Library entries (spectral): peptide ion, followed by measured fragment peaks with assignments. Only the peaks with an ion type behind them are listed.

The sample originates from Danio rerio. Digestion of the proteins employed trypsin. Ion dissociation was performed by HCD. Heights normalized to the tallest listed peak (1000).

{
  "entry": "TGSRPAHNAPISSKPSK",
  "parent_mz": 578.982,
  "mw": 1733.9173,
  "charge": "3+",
  "masses": [183.150, 211.144, 234.146, 298.176, 313.188, 331.199, 354.183, 411.205, 422.251, 438.214, 446.724, 495.253, 513.305, 542.306, 546.327, 570.302, 573.311, 633.357, 707.359, 746.445, 821.410, 843.494, 864.447, 874.436, 892.442],
  "heights": [182, 59, 66, 97, 86, 284, 579, 1000, 118, 68, 599, 49, 160, 72, 79, 219, 74, 290, 253, 99, 91, 493, 160, 77, 159],
  "ann": ["int PI-28", "int PI", "y2", "int PIS", "y3-18", "y3", "b7^2", "b8^2", "y8^2", "b9-17^2", "b9^2", "b10^2", "int PISSK", "a6", "y5", "b6", "parent-17^3", "y6", "b7", "y7", "b8", "y8", "a9", "b9-18", "b9"]
}
P(correct): 99%

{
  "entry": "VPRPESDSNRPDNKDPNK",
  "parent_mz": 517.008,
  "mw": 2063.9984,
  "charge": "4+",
  "masses": [243.145, 244.130, 261.156, 340.198, 341.183, 358.210, 456.210, 473.238, 480.258, 492.242, 492.492, 569.786, 569.940, 601.329, 623.638, 623.969, 633.813, 634.310, 642.819, 655.986, 675.826, 682.317, 691.822, 700.333, 715.376, 732.849, 781.389, 848.389, 854.404, 856.902, 910.423],
  "heights": [32, 63, 146, 57, 150, 869, 37, 73, 48, 58, 26, 32, 118, 29, 34, 53, 32, 40, 109, 1000, 240, 238, 50, 25, 34, 55, 58, 32, 68, 98, 66],
  "ann": ["y2-18", "y2-17", "y2", "y3-18", "y3-17", "y3", "y4-17", "y4", "int PRPE", "y17^4", "y17^4 isotope", "b10^2", "b15^3", "y5", "y16^3", "y16^3 isotope", "y11-18^2", "y11-17^2", "y11^2", "y17^3", "b12^2", "int PRPESD", "y12-17^2", "y12^2", "y6", "b13^2", "b7", "y15-17^2", "b15^2", "y15^2", "y8-17"]
}
P(correct): 99%

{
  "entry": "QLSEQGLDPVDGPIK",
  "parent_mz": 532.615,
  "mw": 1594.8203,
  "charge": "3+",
  "masses": [155.082, 158.093, 169.134, 171.113, 173.129, 183.113, 185.093, 186.087, 189.088, 197.129, 199.072, 201.124, 213.087, 214.155, 217.083, 224.140, 225.124, 229.119, 240.099, 242.150, 258.109, 270.109, 286.140, 299.172, 311.171, 312.156, 327.130, 329.184, 345.141, 357.250, 363.214, 369.178, 383.193, 402.162, 414.199, 414.272, 440.214, 458.225, 529.299, 568.275, 579.317, 625.295, 626.281, 628.368, 643.306, 707.411, 725.421, 840.448, 853.408],
  "heights": [42, 46, 254, 97, 75, 38, 66, 42, 50, 188, 78, 108, 41, 111, 132, 43, 62, 73, 39, 95, 37, 86, 51, 44, 42, 132, 41, 36, 52, 93, 400, 67, 57, 47, 50, 448, 72, 86, 400, 57, 58, 183, 186, 250, 190, 57, 1000, 289, 58],
  "ann": ["int GP", "int QG-28", "int PV-28", "int GL", "int LS-28", "int LS-18", "int DP-28", "int QG", "int SE-28", "int PV", "int SE-18", "int LS", "int DP", "a2", "int SE", "b2-18", "b2-17", "int LD", "int EQ-18", "b2", "int EQ", "int DGP", "int GLD", "int QGL", "b3-18", "b3-17", "int SEQ-18", "b3", "int SEQ", "y3", "y7^2", "int PVDG", "int GLDP", "int SEQG", "int QGLD", "y4", "b4-18", "b4", "y5", "b5-18", "int PVDGPI", "b6-18", "b6-17", "y6", "b6", "y7-18", "y7", "y8", "b8-18"]
}
P(correct): 99%

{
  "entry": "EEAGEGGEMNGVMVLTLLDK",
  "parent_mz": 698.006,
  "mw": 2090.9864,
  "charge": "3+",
  "masses": [172.072, 185.165, 187.072, 187.145, 197.129, 201.124, 203.122, 213.161, 215.140, 229.119, 231.099, 231.116, 241.083, 244.094, 246.092, 258.109, 259.093, 262.140, 296.198, 310.214, 312.120, 314.210, 315.131, 328.224, 330.130, 369.142, 375.225, 427.292, 443.252, 445.250, 488.310, 498.184, 555.206, 589.358, 612.228, 630.237, 702.442, 731.288, 741.273, 759.279, 801.510, 890.328, 932.553, 1031.622, 1043.373, 1061.387, 1088.643, 1202.682],
  "heights": [106, 166, 218, 83, 77, 88, 243, 139, 185, 67, 165, 226, 130, 208, 71, 174, 233, 320, 91, 111, 170, 65, 59, 64, 57, 164, 280, 63, 54, 120, 241, 84, 59, 497, 75, 57, 620, 62, 147, 165, 477, 94, 1000, 67, 127, 257, 107, 138],
  "ann": ["int NG", "int VL-28", "int GE", "int LT-28", "int LT-18", "int LD-28", "int VM-28", "int VL", "int LT", "int LD", "a2", "int VM", "b2-18", "int GEG", "int MN", "int EAG", "b2", "y2", "int VLT-18", "int LTL-18", "b3-18", "int VLT", "int AGEG", "int LTL", "b3", "b4-18", "y3", "int VLTL", "int TLLD", "int MVLT", "y4", "b5-18", "b6-18", "y5", "b7-18", "b7", "y6", "a8", "b8-18", "b8", "y7", "b9", "y8", "y9", "b11-18", "b11", "y10", "y11"]
}
P(correct): 99%

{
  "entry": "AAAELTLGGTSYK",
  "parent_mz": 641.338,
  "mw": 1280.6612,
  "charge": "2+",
  "masses": [136.076, 143.082, 143.118, 147.113, 159.077, 171.114, 173.093, 187.145, 197.129, 201.088, 214.119, 215.140, 216.099, 225.125, 243.135, 272.125, 296.162, 298.141, 303.132, 310.177, 314.172, 315.167, 325.152, 329.184, 343.162, 385.210, 397.209, 415.222, 428.251, 456.247, 461.255, 498.258, 539.283, 555.279, 557.297, 594.285, 612.300, 707.377, 725.385, 808.420, 826.433, 921.506, 939.517, 1050.552, 1068.560, 1121.588, 1139.598],
  "heights": [137, 706, 32, 130, 29, 26, 138, 70, 51, 419, 413, 138, 28, 24, 48, 162, 31, 27, 24, 131, 109, 136, 26, 24, 277, 78, 231, 33, 65, 34, 28, 80, 67, 165, 36, 44, 825, 31, 550, 79, 1000, 94, 605, 93, 257, 45, 206],
  "ann": ["imm Y", "b2", "int LG-28", "y1", "int GT", "int LG", "int AE-28", "int LT-28", "int LT-18", "int AE", "b3", "int LT", "int GGT", "int EL-18", "int EL", "int AAE", "int AEL-18", "y6-17^2", "int GGTS", "y2", "int AEL", "a4", "b4-18", "int TLGG", "b4", "int AAEL", "y3", "int AELT", "a5", "b5", "y9-18^2", "y4", "b6-18", "y5", "b6", "y6-18", "y6", "y7-18", "y7", "y8-18", "y8", "y9-18", "y9", "y10-18", "y10", "y11-18", "y11"]
}
P(correct): 99%

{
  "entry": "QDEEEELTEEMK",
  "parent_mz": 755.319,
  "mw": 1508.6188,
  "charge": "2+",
  "masses": [197.129, 203.103, 213.088, 215.140, 216.099, 217.083, 226.083, 227.067, 231.098, 241.083, 244.094, 245.078, 259.093, 260.144, 278.154, 326.172, 342.130, 344.183, 355.126, 356.109, 360.141, 370.125, 373.137, 388.136, 389.187, 407.197, 473.226, 484.169, 485.151, 491.182, 518.228, 536.240, 613.210, 614.198, 619.277, 637.288, 732.365, 742.255, 746.313, 746.815, 750.372, 855.340, 861.406, 879.416, 956.388, 957.385, 990.448, 1008.459, 1085.428, 1119.489, 1137.500, 1214.473, 1215.477, 1248.537, 1266.546, 1267.547, 1345.517, 1381.574, 1382.573],
  "heights": [52, 53, 169, 103, 197, 73, 344, 613, 284, 781, 389, 104, 819, 95, 797, 111, 88, 51, 230, 505, 326, 241, 207, 153, 392, 402, 134, 197, 252, 49, 127, 445, 150, 163, 59, 1000, 55, 279, 422, 660, 689, 188, 157, 608, 64, 73, 180, 513, 130, 146, 307, 226, 243, 80, 212, 249, 57, 144, 195],
  "ann": ["int LT-18", "int TE-28", "int TE-18", "int LT", "a2", "int DE-28", "b2-18", "b2-17", "int TE", "int EE-18", "b2", "int DE", "int EE", "y2-18", "y2", "int ELT-18", "int TEE-18", "int ELT", "b3-18", "b3-17", "int TEE", "int EEE-18", "b3", "int EEE", "y3-18", "y3", "int EELT", "b4-18", "b4-17", "int TEEM", "y4-18", "y4", "b5-18", "b5-17", "y5-18", "y5", "y6-18", "b6-18", "parent-18^2", "parent-18^2 isotope", "y6", "b7-18", "y7-18", "y7", "b8-18", "b8-18 isotope", "y8-18", "y8", "b9-18", "y9-18", "y9", "b10-18", "b10-18 isotope", "y10-18", "y10", "y10 isotope", "b11-18", "y11", "y11 isotope"]
}
P(correct): 99%